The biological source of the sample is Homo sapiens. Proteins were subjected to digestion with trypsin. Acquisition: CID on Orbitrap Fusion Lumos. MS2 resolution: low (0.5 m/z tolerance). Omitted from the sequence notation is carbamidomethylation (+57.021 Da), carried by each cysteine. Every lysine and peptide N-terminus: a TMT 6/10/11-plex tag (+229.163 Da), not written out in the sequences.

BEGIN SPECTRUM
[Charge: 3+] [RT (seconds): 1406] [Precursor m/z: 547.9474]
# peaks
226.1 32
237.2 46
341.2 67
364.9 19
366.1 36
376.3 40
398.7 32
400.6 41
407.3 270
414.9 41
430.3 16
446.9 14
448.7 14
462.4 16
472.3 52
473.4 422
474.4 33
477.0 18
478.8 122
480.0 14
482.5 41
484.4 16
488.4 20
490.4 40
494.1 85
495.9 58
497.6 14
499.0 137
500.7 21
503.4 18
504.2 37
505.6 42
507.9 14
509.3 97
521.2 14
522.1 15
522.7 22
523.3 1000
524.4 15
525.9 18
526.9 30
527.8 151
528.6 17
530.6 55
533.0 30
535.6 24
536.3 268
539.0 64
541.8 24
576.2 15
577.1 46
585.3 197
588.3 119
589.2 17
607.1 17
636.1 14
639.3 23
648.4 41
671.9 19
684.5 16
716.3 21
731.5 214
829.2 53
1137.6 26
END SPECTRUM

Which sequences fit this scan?
SLM[Oxidation]AT[Phospho]PQDPK
Certainty: secure
Alternatives: none found

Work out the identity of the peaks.
mz,ion
376.3,y1
473.4,y2
237.2,y2²⁺
588.3,y3
716.3,y4
407.3,y5²⁺
577.1,b3
648.4,b4
829.2,b5
527.8,b7²⁺
585.3,b8²⁺
731.5,b5-H3PO4
366.1,b5-H3PO4²⁺
478.8,b7-H3PO4²⁺
536.3,b8-H3PO4²⁺
474.4,y2 iso1
589.2,y3 iso1

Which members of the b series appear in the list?
b3, b4, b5, b7 and b8.